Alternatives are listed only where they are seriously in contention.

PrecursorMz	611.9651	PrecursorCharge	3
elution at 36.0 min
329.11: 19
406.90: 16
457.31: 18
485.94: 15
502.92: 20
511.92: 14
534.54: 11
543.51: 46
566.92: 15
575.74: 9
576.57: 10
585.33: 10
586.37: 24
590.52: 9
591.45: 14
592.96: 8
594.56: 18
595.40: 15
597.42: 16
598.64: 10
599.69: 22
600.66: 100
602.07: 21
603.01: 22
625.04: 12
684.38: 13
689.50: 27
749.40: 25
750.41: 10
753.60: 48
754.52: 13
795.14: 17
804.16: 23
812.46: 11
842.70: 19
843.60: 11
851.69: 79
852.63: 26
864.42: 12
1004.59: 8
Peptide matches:
  NIKDNVQGTDYEKPVN [0.90]
Mods: none; Molecular formula: C78H124N22O29; Mass error: -9.3 ppm; Explained intensity: 54%; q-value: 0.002; Neutral mass: 1832.873 Da; Cleavage: one end was not made by the enzyme
Annotation:
- y3, 329.11
- b7²⁺, 406.90
- y4, 457.31
- b9²⁺, 485.94
- y9-H2O²⁺ or b13³⁺, 502.92
- y9²⁺, 511.92
- b10²⁺, 543.51
- y10²⁺, 575.74
- b5, 585.33
- y5, 586.37
- b11²⁺, 625.04
- b6, 684.38
- b12²⁺, 689.50
- y6, 749.40
- y6 isotope, 750.41
- b13²⁺, 753.60
- y14²⁺, 804.16
- b7, 812.46
- b15²⁺, 851.69
- y7, 864.42

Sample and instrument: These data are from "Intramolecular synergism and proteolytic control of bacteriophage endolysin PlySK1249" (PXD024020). Species listed for the study: Streptococcus agalactiae FSL S3-026 and Streptococcus dysgalactiae subsp. equisimilis SK1249. Peptides were produced with trypsin as the protease. Fragment m/z values are accurate only to about 0.5.